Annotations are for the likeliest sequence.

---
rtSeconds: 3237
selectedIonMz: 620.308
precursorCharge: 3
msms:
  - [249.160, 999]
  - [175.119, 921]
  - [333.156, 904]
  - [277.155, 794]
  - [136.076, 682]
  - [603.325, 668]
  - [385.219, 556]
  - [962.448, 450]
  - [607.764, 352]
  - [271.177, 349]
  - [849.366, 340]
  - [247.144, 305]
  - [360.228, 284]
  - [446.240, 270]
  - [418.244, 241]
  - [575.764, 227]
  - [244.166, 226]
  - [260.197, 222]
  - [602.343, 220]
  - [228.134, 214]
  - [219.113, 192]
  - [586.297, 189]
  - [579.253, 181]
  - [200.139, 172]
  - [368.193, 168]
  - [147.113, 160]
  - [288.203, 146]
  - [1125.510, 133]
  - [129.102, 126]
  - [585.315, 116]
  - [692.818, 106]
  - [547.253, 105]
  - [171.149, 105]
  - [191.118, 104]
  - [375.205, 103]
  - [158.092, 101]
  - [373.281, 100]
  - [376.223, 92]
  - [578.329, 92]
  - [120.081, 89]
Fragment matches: 175.119 is y1 +R; 579.253 is y10++; 607.764 is y11++ +G; 692.818 is y13++ +GI; 277.155 is b2 +IY; 376.223 is b3 +V; 158.092 is y1-NH3; 547.253 is y10-CH4SO++; 575.764 is y11-CH4SO++; 249.160 is a2; 228.134 is int. GIG; 136.076 is imm Y
Best hit: IYVVGIGPGDAEHM(ox)TQR
P(correct): 90%
Next best: none
Chemical formula: C80H127N23O26S
Monoisotopic mass: 1857.9043 Da
Share of listed intensity explained: 40%
Bonds covered: 6 of 16
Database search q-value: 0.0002
Observed mass: 1857.902 Da

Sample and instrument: Digestion was done with trypsin. Tandem mass spectra were obtained on Orbitrap Exploris 480 by means of HCD fragmentation.